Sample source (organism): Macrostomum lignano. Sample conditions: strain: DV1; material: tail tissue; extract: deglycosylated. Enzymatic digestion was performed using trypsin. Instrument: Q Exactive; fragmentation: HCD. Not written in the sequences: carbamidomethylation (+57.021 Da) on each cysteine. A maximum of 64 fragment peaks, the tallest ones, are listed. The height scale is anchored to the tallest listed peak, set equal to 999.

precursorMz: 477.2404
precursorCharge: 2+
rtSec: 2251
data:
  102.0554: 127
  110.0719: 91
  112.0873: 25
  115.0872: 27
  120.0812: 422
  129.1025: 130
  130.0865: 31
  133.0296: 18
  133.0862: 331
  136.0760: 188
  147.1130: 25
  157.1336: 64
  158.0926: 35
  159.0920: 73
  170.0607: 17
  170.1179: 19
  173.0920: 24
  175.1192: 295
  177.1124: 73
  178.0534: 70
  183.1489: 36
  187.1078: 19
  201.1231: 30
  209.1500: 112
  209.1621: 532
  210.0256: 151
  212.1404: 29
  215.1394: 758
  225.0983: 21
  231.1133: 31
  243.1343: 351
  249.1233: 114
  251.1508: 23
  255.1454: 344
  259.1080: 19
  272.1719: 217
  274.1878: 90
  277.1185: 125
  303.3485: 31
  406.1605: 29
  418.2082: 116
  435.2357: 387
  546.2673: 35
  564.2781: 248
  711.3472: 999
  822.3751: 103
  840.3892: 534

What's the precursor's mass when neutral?
The expression (m/z − 1.00728) × 2 evaluates to 952.466 Da.

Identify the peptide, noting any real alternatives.
IEFEYPR, very strong, 99%

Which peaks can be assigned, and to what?
y1 at 175.12; y2 at 272.17; y3 at 435.24; y4 at 564.28; y5 at 711.35; y6 at 840.39; b2 at 243.13; y1-NH3 at 158.09; y2-NH3 at 255.15; y3-NH3 at 418.21; y4-H2O at 546.27; y6-H2O at 822.38; a2 at 215.14; EF-CO internal at 249.12; EF-H2O internal at 259.11; EF internal at 277.12; EFE internal at 406.16; imm. E at 102.06; imm. R-NH3 at 112.09; imm. F at 120.08; imm. Y at 136.08

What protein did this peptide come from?
Translocon-associated protein subunit delta (A0A1I8H447), residues 114 to 120 (not unique: other genes encoding it, 1).

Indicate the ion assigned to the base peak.
At m/z 711.3472: y5, corresponding to the last 5 residues (FEYPR), charge 1+.